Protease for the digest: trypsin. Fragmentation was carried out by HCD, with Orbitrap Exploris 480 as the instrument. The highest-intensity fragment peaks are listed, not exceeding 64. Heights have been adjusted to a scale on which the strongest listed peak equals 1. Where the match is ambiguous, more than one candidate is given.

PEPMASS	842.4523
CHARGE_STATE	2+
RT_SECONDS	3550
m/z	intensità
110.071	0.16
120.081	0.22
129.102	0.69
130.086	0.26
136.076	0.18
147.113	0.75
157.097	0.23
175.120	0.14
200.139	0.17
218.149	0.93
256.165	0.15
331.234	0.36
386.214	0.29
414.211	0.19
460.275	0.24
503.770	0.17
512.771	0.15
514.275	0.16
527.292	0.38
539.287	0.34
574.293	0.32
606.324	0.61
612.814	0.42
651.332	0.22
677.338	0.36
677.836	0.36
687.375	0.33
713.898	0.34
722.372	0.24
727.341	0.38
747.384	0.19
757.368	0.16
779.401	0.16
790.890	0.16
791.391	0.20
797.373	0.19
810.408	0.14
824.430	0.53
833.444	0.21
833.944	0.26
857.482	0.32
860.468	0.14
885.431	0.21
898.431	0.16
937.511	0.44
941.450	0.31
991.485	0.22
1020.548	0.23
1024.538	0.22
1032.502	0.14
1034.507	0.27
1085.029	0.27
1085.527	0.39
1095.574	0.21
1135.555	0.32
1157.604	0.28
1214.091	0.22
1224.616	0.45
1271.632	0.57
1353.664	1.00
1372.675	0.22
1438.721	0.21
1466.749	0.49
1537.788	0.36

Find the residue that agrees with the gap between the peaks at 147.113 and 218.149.
Spacing 71.036 -> alanine (A), residue mass 71.037.

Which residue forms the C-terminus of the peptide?
Lysine (K).

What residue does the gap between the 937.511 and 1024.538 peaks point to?
A residue mass of 87.032, that of serine (S), matches the observed gap of 87.027.

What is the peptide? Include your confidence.
  AADRIPAEISAEEIAK | 99%

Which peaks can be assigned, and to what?
y1 = 147.11, y2 = 218.15, y3 = 331.23, y4 = 460.28, y7 = 747.38, y8 = 860.47, y11 = 1157.60, y13 2+ = 713.90, b4 = 414.21, b5 = 527.29, b8 = 824.43, b9 = 937.51, b10 = 1024.54, b10 2+ = 512.77, b11 = 1095.57, b12 = 1224.62, b12 2+ = 612.81, b13 = 1353.66, b13 2+ = 677.34, b14 = 1466.75, b15 = 1537.79, y1-H2O = 129.10, y1-NH3 = 130.09, y2-H2O = 200.14, b10-H2O 2+ = 503.77, b11-H2O 2+ = 539.29, prec-H2O 2+ = 833.44, prec-NH3 2+ = 833.94, b13 2+ iso1 = 677.84
Further peaks fit a co-eluting peptide: VGVTTSVSVDHATPAAFYAHQPNR (3+), giving b2 = 157.10, y1 = 175.12, b3 = 256.17, y3 = 386.21, y4 = 514.28, y5 = 651.33, y6 = 722.37, y7 = 885.43, y8 = 1032.50, y11 = 1271.63, y12 = 1372.68